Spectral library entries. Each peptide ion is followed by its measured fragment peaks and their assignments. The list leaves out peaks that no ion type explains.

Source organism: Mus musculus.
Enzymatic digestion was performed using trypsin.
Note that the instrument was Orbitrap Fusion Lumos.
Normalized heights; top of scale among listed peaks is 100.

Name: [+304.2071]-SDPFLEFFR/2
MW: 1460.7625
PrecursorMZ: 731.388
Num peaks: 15
120.08 41 imm F
158.09 6 y1-NH3
175.12 17 y1
305.16 4 y2-NH3
305.21 26 tag ion
358.21 6 internal-PFL
392.25 4 b1
469.25 8 y3
487.25 7 internal-PFLE
507.27 16 b2
751.39 8 b4
938.48 6 y7-NH3
955.50 100 y7
993.52 4 b6
1461.77 14 precursor
Conf.: very strong, 99%

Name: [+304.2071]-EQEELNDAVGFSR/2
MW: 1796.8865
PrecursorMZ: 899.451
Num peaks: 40
120.08 7 imm F
158.09 9 y1-NH3
171.11 4 internal-AV
175.12 26 y1
177.10 4 internal-GF-CO
205.10 3 internal-GF
228.13 14 internal-LN
230.08 3 internal-ND
240.10 4 internal-QE-H2O
241.08 3 internal-EE-H2O
245.12 14 y2-NH3
258.11 6 internal-QE
259.09 5 internal-EE
301.11 4 internal-NDA
305.21 7 tag ion
343.16 6 internal-LND
369.14 4 internal-QEE-H2O
387.15 7 internal-QEE
392.19 4 y3-NH3
406.26 5 a1
434.26 12 b1
449.21 10 y4-NH3
466.24 9 y4
562.31 7 b2
565.31 5 y5
618.33 3 y6-H2O
636.35 100 y6
691.36 13 b3
734.35 6 y7-NH3
751.37 6 y7
820.40 16 b4
865.41 4 y8
933.48 4 b5
978.50 17 y9
1107.54 9 y10
1162.55 6 b7
1233.59 4 b8
1236.59 6 y11
1364.64 8 y12
1797.89 33 precursor
Conf.: very strong, 99%

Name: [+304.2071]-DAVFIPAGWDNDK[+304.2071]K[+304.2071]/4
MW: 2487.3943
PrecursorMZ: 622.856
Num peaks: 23
120.08 33 imm F
141.10 10 internal-PA-CO
159.09 7 imm W
169.10 8 internal-PA
226.12 8 internal-PAG
305.21 21 tag ion
420.24 18 b1
451.32 42 y1
463.28 5 a2
491.28 41 b2
562.35 15 a3
590.35 100 b3
709.42 14 a4
737.41 88 b4
822.50 3 a5
850.50 14 b5
883.62 11 y2
998.65 4 y3
1112.69 9 y4
1227.72 12 y5
1413.80 5 y6
1470.82 20 y7
1541.85 8 y8
Conf.: very strong, 99%

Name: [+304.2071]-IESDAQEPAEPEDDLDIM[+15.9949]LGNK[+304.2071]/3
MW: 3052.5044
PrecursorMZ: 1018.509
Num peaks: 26
141.10 14 internal-PA-CO
169.10 21 internal-PA
227.10 14 internal-EP
261.13 10 internal-IM[+15.9949]
298.14 30 internal-EPA
305.21 43 tag ion
342.13 21 internal-PED
390.30 20 a1
418.30 49 b1
451.32 61 y1
457.16 54 internal-PEDD
547.34 39 b2
565.36 11 y2
622.38 87 y3
685.27 39 internal-PEDDLD
735.47 38 y4
749.40 100 b4
818.50 20 y5-CH4SO
820.43 42 b5
882.50 11 y5
920.50 16 a6
948.49 59 b6
1012.50 16 precursor-H2O^3+
1046.62 11 y7-CH4SO
1077.54 90 b7
1374.66 13 b10
Conf.: very strong, 99%